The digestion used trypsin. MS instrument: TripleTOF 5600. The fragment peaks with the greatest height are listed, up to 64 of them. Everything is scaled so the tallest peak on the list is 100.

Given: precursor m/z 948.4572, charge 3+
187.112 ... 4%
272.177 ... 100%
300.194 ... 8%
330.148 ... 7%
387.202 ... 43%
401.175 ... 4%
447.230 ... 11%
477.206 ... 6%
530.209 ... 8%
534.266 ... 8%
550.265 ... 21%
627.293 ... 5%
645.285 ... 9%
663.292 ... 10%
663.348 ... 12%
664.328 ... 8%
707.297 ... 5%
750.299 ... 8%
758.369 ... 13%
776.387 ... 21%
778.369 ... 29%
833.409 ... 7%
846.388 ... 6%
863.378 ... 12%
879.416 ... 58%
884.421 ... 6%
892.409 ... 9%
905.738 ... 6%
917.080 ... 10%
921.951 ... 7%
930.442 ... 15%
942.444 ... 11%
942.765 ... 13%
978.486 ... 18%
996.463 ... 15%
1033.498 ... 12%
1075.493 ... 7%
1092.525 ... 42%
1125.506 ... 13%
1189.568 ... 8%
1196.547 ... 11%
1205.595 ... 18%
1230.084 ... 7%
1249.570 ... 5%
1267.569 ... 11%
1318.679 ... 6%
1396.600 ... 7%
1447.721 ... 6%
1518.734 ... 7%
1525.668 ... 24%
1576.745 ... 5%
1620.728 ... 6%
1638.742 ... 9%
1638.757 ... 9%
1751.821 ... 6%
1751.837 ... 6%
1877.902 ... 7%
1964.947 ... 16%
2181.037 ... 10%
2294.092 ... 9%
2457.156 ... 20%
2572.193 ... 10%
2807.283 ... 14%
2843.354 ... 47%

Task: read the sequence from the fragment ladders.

For precursor m/z 948.4572 and charge 3+: neutral mass 2842.350 Da.

The y series is read from the C-terminus and starts from water plus a proton (19.018):
y2 272.177: +253.159 = a gap that could be P + R
y3 387.202: +115.025 = D
y4 550.265: +163.063 = Y
y5 663.348: +113.083 = L/I
y6 778.369: +115.021 = D
y7 879.416: +101.047 = T
y8 978.486: +99.070 = V
y9 1092.525: +114.039 = N
y10 1205.595: +113.070 = L/I
y11 1318.679: +113.084 = L/I
y12 1447.721: +129.042 = E
Last y ion to whole peptide (MH+): 1395.64 = a gap, left open

b ladder (N-terminus first), start = proton (1.007):
b? 300.194: +299.187 = a gap, left open
b? 447.230: +147.036 = M(+15.99)
b? 534.266: +87.036 = S
b? 663.292: +129.026 = E
b? 776.387: +113.095 = L/I
b? 833.409: +57.022 = G
b? 996.463: +163.054 = Y
b? 1125.506: +129.043 = E
b? 1196.547: +71.041 = A
b? 1267.569: +71.022 = A
b? 1525.668: +258.099 = possibly E + E
b? 1638.757: +113.089 = L/I
b? 1751.837: +113.080 = L/I
b? 1964.947: +213.110 = a gap that could be G + R, or N + V
b? 2181.037: +216.090 = a gap that could be D + T, or E + S
b? 2572.193: +391.156 = a gap, left open
From the final b ion to the full peptide (MH+, water subtracted): 253.15 = a gap that could be P + R

Joining the ladders at b 1267.569 and y 1447.721: 129.07 = E

The steps fix [299.187 Da]M(+15.99)SELGYEAAEELLNVTDLYD[253.159 Da], where a mass stands for residues that they leave open. L stands for leucine or isoleucine, which have the same mass.

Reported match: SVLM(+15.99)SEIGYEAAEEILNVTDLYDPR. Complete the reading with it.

299.187 Da is SVL, whose residues add up to 299.185.
253.159 Da is PR, whose residues add up to 253.154.
Total: 2842.358 Da calculated, 2842.350 Da from the precursor.

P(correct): 0.99
Fragment annotation: 272.177 is y2 | 879.416 is y7 | 2843.354 is prec | 387.202 is y3 | 1092.525 is y9 | 778.369 is y6 | 1525.668 is b14 | 550.265 is y4 | 776.387 is b7 | 2457.156 is b22 | 978.486 is y8 | 1205.595 is y10 | 1964.947 is b18 | 996.463 is b9 | 758.369 is b7-18 | 1125.506 is b10 | 663.348 is y5 | 942.444 is prec-18^3 | 447.230 is b4 | 1196.547 is b11 | 1267.569 is b12 | 663.292 is b6 | 2181.037 is b20 | 2572.193 is b23 | 645.285 is b6-18 | 1638.757 is b15 | 2294.092 is b21 | 300.194 is b3 | 534.266 is b5 | 1075.493 is y9-17 | 833.409 is b8 | 1751.837 is b16 | 1318.679 is y11 | 1620.728 is b15-18 | 1447.721 is y12 | 1249.570 is b12-18